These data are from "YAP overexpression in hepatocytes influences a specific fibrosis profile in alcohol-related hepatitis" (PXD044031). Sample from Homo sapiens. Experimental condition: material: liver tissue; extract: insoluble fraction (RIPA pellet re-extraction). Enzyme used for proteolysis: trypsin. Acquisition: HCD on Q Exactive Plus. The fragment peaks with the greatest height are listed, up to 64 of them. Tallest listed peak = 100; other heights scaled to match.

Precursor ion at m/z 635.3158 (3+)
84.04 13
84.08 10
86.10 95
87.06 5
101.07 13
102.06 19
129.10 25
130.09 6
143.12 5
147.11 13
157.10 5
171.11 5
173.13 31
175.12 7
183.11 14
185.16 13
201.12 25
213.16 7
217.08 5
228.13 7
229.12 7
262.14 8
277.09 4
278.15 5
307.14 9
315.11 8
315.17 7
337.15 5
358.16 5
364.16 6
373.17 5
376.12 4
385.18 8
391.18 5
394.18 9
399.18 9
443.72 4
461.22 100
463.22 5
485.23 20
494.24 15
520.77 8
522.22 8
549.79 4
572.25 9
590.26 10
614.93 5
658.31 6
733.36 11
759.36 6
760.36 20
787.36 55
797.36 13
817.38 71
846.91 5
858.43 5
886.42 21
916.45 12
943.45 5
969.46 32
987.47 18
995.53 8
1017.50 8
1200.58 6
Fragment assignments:
ion	m/z
immonium E-H2O	84.04
immonium K-NH3	84.08
immonium L/I	86.10
immonium N	87.06
immonium Q	101.07
immonium E	102.06
y1-H2O	129.10
y1-NH3	130.09
y1	147.11
a2	173.13
b2-H2O	183.11
b2	201.12
y2	262.14
b3	315.17
y3-H2O	373.17
int(MED)	376.12
y3	391.18
int(DQQL)	485.23
y4	522.22
Peptide call: ISNLKSPASDQQLMEDK
Est. probability: 90%
Theoretical neutral mass: 1902.9357 Da; Share of listed intensity explained: 35%; Order taken from the database: I1-S2, L4-L13
Likely also present: VRGEESEVTVGGLEPGC[Carbamidomethyl]K, charge 3, m/z 634.98; its peaks: y2 307.14, y3 364.16, y4 461.22, y5 590.26, b6 658.31, y7 760.36, b7 787.36, y8 817.38, b8 886.42, y9 916.45, b9 987.47, y10 1017.50, b12 1200.58